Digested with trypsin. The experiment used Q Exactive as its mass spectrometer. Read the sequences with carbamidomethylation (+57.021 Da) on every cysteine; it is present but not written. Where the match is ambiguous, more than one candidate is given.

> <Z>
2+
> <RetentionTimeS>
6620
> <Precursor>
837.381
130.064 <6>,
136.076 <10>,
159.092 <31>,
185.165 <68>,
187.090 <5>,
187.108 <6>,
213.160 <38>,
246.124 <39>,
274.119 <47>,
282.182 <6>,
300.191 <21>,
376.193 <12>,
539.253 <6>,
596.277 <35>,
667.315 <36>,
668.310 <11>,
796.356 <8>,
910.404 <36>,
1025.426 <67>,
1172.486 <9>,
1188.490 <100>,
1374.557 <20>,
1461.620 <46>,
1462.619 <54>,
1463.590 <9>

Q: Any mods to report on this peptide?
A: No, nothing to report.

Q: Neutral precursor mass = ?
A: The m/z less the proton mass (1.00728), all multiplied by 2, is 1672.747 Da.

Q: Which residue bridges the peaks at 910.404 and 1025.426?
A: The gap amounts to 115.022; the matching residue is aspartate (D) at residue mass 115.027.

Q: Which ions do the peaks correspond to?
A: 376.193 [y3], 539.253 [y4], 596.277 [y5], 667.315 [y6], 796.356 [y7], 910.404 [y8], 1025.426 [y9], 1188.490 [y10], 1374.557 [y11], 213.160 [b2], 300.191 [b3], 282.182 [b3-H2O], 185.165 [a2], 187.108 [internal-VS], 246.124 [internal-SW-CO], 274.119 [internal-SW], 136.076 [Y immonium], 159.092 [W immonium]

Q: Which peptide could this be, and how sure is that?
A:
1. LVSWYDNEAGYSNR: confident

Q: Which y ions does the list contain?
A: y3, y4, y5, y6, y7, y8, y9, y10 and y11.

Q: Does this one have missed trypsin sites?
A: There are none.

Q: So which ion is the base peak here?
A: The peak at m/z 1188.490 is assigned to y10, which represents the last 10 residues (YDNEAGYSNR), charge 1+.